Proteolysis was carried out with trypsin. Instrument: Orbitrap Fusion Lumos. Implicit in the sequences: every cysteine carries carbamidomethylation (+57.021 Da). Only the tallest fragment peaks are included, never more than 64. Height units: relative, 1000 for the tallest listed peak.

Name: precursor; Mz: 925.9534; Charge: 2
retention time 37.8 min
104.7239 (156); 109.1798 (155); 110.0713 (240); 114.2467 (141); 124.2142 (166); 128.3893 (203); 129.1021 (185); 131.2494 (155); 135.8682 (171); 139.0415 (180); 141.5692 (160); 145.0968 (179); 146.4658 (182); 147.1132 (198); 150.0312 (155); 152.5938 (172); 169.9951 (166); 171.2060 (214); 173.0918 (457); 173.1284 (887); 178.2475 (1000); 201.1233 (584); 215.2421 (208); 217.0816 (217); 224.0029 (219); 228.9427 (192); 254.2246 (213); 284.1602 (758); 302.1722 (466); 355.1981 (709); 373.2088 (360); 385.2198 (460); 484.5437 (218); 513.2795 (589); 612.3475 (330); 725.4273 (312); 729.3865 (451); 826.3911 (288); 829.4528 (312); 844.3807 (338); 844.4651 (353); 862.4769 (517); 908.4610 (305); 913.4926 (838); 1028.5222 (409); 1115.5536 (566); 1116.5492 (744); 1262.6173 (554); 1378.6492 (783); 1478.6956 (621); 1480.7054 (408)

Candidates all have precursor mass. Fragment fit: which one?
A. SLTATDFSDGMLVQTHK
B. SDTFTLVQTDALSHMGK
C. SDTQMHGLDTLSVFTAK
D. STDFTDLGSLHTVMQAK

A
A count of matched b and y ions gives 13 for A, 1 for B, 1 for C and 1 for D.

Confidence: almost certain, 99%
Interpreted peaks: a2 at 173.13, y8 at 913.49, b3-H2O at 284.16, y10 isotope at 1116.55, b4-H2O at 355.20, y13 at 1478.70, y4 at 513.28, b2 at 201.12, y10 at 1115.55, y11 at 1262.62, b3 at 302.17, y3 at 385.22, int. TA at 173.09, y9 at 1028.52, b4 at 373.21, b16-NH3^2 at 844.38, y5 at 612.35, y6 at 725.43, H immonium at 110.07, int. TD at 217.08, y1 at 147.11, y1-H2O at 129.10, int. TA-CO at 145.10